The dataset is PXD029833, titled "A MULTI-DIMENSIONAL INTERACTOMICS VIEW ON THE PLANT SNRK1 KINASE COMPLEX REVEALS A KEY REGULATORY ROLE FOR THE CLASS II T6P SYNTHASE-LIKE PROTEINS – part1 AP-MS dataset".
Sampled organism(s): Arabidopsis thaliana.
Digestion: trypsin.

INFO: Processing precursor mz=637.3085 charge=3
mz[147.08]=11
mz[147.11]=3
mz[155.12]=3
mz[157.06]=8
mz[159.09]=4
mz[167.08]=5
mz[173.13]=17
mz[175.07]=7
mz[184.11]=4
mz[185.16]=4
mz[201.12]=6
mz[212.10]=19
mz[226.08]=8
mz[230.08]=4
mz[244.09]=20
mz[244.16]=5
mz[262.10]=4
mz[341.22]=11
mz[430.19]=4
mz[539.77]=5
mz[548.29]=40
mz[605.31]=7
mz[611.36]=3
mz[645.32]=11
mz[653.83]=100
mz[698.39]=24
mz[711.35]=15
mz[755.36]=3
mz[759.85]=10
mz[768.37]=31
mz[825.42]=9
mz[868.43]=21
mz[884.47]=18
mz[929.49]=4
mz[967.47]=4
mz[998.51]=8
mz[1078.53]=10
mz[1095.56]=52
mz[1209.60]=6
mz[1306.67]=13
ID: SSSLNDPNPNWSNRPPK [0.99]
Modified residues: none
Chemical formula: C81H124N26O28
Calculated monoisotopic mass: 1908.9078 Da
Error: -2.2 ppm
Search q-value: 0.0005
Fragment ions: 147.08 a_2; 147.11 y_1; 157.06 b_2-H2O; 159.09 immonium W; 173.13 SL-CO internal; 175.07 b_2; 184.11 PN-CO internal; 201.12 SL internal; 212.10 PN internal; 230.08 ND internal; 244.09 b_3-H2O; 244.16 y_2; 262.10 b_3; 341.22 y_3; 430.19 SLND internal; 539.77 y_9-NH3²⁺; 548.29 y_9²⁺; 611.36 y_5; 645.32 y_11-NH3²⁺; 653.83 y_11²⁺; 698.39 y_6; 711.35 y_12²⁺; 755.36 PNWSNR internal; 759.85 y_13-NH3²⁺; 768.37 y_13²⁺; 868.43 y_15²⁺; 884.47 y_7; 998.51 y_8; 1078.53 y_9-NH3; 1095.56 y_9; 1209.60 y_10; 1306.67 y_11